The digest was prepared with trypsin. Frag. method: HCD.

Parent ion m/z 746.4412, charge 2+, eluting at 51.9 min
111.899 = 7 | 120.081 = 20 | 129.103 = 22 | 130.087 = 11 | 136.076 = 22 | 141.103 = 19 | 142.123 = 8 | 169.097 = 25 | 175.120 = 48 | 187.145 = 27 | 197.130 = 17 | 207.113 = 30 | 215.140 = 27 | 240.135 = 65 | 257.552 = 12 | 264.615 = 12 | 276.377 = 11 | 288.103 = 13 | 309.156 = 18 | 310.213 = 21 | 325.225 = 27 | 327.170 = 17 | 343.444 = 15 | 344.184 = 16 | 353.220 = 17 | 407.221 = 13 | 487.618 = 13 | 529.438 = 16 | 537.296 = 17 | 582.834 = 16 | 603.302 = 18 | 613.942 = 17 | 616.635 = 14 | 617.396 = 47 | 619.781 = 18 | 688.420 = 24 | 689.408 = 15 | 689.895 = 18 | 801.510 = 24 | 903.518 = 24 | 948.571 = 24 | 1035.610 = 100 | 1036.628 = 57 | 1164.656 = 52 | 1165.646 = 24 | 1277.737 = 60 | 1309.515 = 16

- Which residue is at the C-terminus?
  Arginine, R.

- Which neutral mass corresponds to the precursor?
  Neutral mass = 2 × (m/z − 1.00728) = 1490.868 Da.

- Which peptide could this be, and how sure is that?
    ITLESFLAWKKR, confident, 99%

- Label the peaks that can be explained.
  imm(F) (120.081); y1 (175.120); a2 (187.145); b2-H2O (197.130); b2 (215.140); b3-H2O (310.213); int. TLE (344.184); y9++ (582.834); y4 (617.396); y5 (688.420); y11++ (689.895); y6 (801.510); y7 (948.571); y8 (1035.610); y9 (1164.656); y10 (1277.737)

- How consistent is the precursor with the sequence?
  With a calculated m/z of 746.4377, the error comes to +4.6 ppm.

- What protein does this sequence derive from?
  Zinc finger CCCH domain-containing protein 15 (ZC3H15, Q8WU90), residues 250 to 261.

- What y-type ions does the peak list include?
  y1, y4, y5, y6, y7, y8, y9, y10 and y11.

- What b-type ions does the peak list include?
  b2.